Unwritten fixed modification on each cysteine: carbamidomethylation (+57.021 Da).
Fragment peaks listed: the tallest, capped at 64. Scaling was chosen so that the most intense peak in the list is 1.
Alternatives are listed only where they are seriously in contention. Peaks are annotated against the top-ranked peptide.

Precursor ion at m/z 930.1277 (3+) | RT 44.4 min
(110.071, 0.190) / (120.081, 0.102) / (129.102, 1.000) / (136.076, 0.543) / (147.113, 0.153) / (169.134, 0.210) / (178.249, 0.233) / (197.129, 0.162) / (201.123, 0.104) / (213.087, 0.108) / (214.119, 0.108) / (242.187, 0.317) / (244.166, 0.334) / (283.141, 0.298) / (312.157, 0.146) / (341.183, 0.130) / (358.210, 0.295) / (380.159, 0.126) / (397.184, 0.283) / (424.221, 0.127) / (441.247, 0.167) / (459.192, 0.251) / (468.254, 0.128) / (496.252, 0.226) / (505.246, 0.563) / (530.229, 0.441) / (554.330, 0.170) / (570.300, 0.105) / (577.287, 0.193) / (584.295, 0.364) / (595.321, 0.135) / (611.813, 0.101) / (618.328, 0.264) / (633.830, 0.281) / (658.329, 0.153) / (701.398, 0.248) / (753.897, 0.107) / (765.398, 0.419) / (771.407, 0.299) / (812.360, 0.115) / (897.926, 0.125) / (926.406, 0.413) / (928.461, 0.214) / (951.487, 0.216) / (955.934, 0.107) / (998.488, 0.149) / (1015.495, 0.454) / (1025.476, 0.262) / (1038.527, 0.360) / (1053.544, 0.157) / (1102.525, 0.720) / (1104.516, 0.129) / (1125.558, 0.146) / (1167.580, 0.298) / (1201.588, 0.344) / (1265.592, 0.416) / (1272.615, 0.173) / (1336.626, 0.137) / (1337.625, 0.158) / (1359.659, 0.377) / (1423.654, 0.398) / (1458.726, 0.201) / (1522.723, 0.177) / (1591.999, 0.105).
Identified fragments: 147.113 -> y1 +K, 244.166 -> y2 +P, 358.210 -> y3 +N, 505.246 -> y4 +M[Oxidation], 618.328 -> y5 +I, 765.398 -> y6 +F, 928.461 -> y7 +Y, 1015.495 -> y8 +S, 1102.525 -> y9 +S, 1265.592 -> y10 +Y, 1336.626 -> y11 +A, 1423.654 -> y12 +S, 1522.723 -> y13 +V, 242.187 -> b2 +IK, 771.407 -> b7, 1053.544 -> b10 +PGQ, 1167.580 -> b11 +N, 584.295 -> b11++, 633.830 -> b12++ +V, 129.102 -> y1-H2O, 341.183 -> y3-NH3, 441.247 -> y4-CH4SO, 554.330 -> y5-CH4SO, 701.398 -> y6-CH4SO, 1038.527 -> y9-CH4SO, 1201.588 -> y10-CH4SO, 1359.659 -> y12-CH4SO, 1458.726 -> y13-CH4SO, 213.087 -> int(PD), 214.119 -> int(NV), 283.141 -> int(PGQ), 312.157 -> int(PDV), 397.184 -> int(PGQN), 424.221 -> int(YFI), 459.192 -> int(PDVM[Oxidation]), 496.252 -> int(PGQNV), 530.229 -> int(PDVM[Oxidation]A), 595.321 -> int(PGQNVV), 120.081 -> immonium F, 136.076 -> immonium Y, 1337.625 -> y11 isotope
Candidates:
  IKPDVM[Oxidation]APGQNVVSAYSSYFIM[Oxidation]NPK - 0.99
Formula: C125H194N30O38S2
Precursor error: +0.0 ppm
Intensity explained: 76%
Cleavages seen: 17 of 24
Protein match: Peptidase (CTM62_08575, A0A2D3L861)
Protein positions: 535-559
Species: Prevotella intermedia
Stretches of unproven order: I1-K2, P3-A7, P8-Q10

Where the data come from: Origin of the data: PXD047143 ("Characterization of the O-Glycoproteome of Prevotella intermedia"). The biological material was derived from Prevotella intermedia ATCC 25611 = DSM 20706. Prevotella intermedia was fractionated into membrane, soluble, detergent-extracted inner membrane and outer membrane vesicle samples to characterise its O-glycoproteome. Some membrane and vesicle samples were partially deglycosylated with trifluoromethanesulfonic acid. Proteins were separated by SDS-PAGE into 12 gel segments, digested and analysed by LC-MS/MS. The protease here was trypsin. Instrument of acquisition: Orbitrap Fusion Lumos.